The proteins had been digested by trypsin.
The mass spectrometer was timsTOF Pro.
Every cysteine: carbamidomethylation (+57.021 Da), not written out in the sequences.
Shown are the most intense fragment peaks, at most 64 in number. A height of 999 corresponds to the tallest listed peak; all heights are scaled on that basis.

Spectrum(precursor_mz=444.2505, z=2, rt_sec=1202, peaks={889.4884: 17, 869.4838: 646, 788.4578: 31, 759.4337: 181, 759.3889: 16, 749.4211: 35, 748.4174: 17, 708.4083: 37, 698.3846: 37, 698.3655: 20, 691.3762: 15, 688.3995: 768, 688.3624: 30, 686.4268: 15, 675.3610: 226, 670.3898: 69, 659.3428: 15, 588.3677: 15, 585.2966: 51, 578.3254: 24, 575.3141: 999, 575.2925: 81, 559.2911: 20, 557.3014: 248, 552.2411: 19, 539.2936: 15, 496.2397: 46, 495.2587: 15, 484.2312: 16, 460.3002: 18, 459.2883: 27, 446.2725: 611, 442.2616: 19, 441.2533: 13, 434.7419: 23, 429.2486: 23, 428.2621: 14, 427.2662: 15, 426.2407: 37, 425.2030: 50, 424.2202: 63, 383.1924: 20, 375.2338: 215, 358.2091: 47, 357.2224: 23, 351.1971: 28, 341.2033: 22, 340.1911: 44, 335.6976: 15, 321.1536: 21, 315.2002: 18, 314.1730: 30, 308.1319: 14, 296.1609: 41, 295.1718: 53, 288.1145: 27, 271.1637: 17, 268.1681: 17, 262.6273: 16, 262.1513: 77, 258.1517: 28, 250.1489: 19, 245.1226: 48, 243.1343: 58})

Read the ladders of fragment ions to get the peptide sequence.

The precursor appears at m/z 444.2505 with charge 2+; its neutral mass is 886.486 Da.

With water plus a proton (19.018) as the starting point, the y ladder from the C-terminus reads:
y2 262.1513: +243.1335 = a gap, perhaps D + K, or R + S
y3 375.2338: +113.0825 = L/I
y4 446.2725: +71.0387 = A
y5 575.3141: +129.0416 = E
y6 688.3995: +113.0854 = L/I
y7 759.4337: +71.0342 = A
Intact peptide (MH+) less the final y ion: 128.06 = Q

That gives QALEAL[gap 243.1335]; these steps do not settle the rest. Any L could be I.

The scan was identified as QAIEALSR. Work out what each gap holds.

243.1335: SR, 243.133 by calculation
Peptide mass: 886.487 Da (calculated).

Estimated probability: 99%
Peak identities:
  575.31 y5
  688.40 y6
  446.27 y4
  557.30 y5-H2O
  375.23 y3
  759.43 y7
  262.15 y2
  670.39 y6-H2O
  424.22 b4-H2O
  243.13 internal IE
  425.20 b4-NH3
  245.12 y2-NH3
  358.21 y3-NH3
  496.24 b5-NH3
  296.16 b3-NH3
  314.17 internal AIE
  429.25 y4-NH3
  357.22 y3-H2O
  335.70 y6-H2O++
  495.26 b5-H2O
  428.26 y4-H2O